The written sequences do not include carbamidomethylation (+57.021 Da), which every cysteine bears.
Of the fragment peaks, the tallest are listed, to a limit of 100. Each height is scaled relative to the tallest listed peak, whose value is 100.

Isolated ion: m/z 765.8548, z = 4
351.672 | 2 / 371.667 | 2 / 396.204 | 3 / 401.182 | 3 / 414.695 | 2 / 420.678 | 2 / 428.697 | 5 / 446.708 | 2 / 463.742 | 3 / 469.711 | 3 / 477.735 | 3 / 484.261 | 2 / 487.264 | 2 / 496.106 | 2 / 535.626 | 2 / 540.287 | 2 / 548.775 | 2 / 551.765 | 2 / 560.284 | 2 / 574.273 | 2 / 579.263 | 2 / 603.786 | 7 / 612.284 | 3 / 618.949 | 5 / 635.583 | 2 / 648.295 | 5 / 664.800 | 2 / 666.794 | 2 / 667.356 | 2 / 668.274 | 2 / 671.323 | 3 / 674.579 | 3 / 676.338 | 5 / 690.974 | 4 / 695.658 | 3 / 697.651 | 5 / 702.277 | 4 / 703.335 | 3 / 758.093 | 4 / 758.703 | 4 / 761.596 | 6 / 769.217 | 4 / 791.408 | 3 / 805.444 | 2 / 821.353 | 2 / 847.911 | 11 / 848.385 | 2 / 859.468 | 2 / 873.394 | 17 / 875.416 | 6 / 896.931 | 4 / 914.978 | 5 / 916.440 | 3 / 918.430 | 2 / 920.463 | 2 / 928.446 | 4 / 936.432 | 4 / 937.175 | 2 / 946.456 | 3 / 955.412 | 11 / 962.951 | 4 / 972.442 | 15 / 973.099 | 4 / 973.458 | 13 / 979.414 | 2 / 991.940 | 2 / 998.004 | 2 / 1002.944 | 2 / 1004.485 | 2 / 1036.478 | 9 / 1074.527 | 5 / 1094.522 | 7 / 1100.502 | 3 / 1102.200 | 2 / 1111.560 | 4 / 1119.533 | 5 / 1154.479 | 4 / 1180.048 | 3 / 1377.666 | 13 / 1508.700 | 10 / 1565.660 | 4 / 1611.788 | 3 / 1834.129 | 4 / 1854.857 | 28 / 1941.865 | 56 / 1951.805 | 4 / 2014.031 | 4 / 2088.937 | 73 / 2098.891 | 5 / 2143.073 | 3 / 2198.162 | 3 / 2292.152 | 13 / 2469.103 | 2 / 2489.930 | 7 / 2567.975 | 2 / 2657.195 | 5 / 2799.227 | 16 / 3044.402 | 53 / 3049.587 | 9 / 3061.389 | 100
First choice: SRW(ox)QQGNVFSCSVMHEALHNHYTQK (35%); alternatively other (65%)
Observed mass: 3059.390 Da
Marked peaks: y17+ (2088.937) | y16+ (1941.865) | y15+ (1854.857) | b7+ (873.394) | y23-H2O+ (2799.227) | y11+ (1377.666) | y14++ (847.911) | y12+ (1508.700) | y17-NH3++ (1036.478) | y18++ (1094.522) | b10++ (603.786) | parent-NH3++++ (761.596) | y15+++ (618.949) | y5+ (676.338) | b9+ (1119.533) | b7-NH3++ (428.697) | y9+ (1111.560) | b8-H2O++ (477.735) | y10-NH3++ (612.284) | y20++ (1180.048) | b4+ (574.273) | b9-NH3++ (551.765) | b5++ (351.672) | y21-H2O+ (2469.103) | b6-NH3++ (371.667)

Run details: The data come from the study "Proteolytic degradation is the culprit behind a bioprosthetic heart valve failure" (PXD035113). Species of origin: Homo sapiens. Protease: trypsin. Source instrument: maXis.